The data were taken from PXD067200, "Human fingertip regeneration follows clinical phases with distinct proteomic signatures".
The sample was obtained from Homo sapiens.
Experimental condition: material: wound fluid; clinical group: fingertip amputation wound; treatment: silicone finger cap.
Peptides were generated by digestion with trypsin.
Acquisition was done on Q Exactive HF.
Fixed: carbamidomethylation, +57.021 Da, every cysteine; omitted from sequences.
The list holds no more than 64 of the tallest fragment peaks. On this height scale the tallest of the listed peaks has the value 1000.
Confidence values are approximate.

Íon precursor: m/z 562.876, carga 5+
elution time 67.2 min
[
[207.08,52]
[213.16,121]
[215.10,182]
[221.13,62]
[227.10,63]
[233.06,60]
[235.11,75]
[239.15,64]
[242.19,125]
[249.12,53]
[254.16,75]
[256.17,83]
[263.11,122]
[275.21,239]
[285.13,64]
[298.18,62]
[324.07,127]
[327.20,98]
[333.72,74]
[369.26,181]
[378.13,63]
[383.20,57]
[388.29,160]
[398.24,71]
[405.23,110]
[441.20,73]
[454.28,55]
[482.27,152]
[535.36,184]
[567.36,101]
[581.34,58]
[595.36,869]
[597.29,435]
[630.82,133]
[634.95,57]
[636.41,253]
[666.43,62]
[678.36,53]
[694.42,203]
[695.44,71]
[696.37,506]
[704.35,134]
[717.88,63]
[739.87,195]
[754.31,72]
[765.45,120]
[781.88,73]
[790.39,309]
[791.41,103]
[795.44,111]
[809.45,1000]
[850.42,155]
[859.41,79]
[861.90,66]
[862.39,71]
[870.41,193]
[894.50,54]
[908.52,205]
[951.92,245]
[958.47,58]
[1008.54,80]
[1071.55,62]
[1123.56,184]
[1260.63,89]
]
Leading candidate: LVRPEVDVM[Dioxidation]CTAFHDNEETFLKK (90%)
Molecular formula: C122H192N32O40S2 | Matched intensity: 74% | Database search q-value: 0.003 | From protein: Albumin (ALB, P02768) | Stretches of unproven order: L1-V2, P4-E5
Fragment annotation:
[
[207.08,52] <?>
[213.16,121] <b(2)>
[215.10,182] <int. VD>
[221.13,62] <int. TF-CO>
[227.10,63] <int. PE>
[233.06,60] <?>
[235.11,75] <int. VM[Dioxidation]-CO>
[239.15,64] <?>
[242.19,125] <int. LK>
[249.12,53] <int. TF>
[254.16,75] <int. RP>
[256.17,83] <?>
[263.11,122] <int. VM[Dioxidation]>
[275.21,239] <y(2)>
[285.13,64] <?>
[298.18,62] <b(5)++>
[324.07,127] <int. M[Dioxidation]C>
[327.20,98] <?>
[333.72,74] <?>
[369.26,181] <b(3)>
[378.13,63] <int. DVM[Dioxidation]>
[383.20,57] <int. RPE>
[388.29,160] <y(3)>
[398.24,71] <?>
[405.23,110] <b(7)++>
[441.20,73] <int. PEVD>
[454.28,55] <?>
[482.27,152] <int. VRPE>
[535.36,184] <y(4)>
[567.36,101] <a(5)>
[581.34,58] <?>
[595.36,869] <b(5)>
[597.29,435] <?>
[630.82,133] <y(10)++>
[634.95,57] <y(15)+++>
[636.41,253] <y(5)>
[666.43,62] <a(6)>
[678.36,53] <?>
[694.42,203] <b(6)>
[695.44,71] <?>
[696.37,506] <?>
[704.35,134] <y(11)++>
[717.88,63] <?>
[739.87,195] <y(12)++>
[754.31,72] <?>
[765.45,120] <y(6)>
[781.88,73] <y(13)-NH3++>
[790.39,309] <y(13)++>
[791.41,103] <?>
[795.44,111] <?>
[809.45,1000] <b(7)>
[850.42,155] <?>
[859.41,79] <?>
[861.90,66] <y(14)-NH3++>
[862.39,71] <?>
[870.41,193] <y(14)++>
[894.50,54] <y(7)>
[908.52,205] <b(8)>
[951.92,245] <y(15)++>
[958.47,58] <?>
[1008.54,80] <y(8)>
[1071.55,62] <b(9)>
[1123.56,184] <y(9)>
[1260.63,89] <y(10)>
]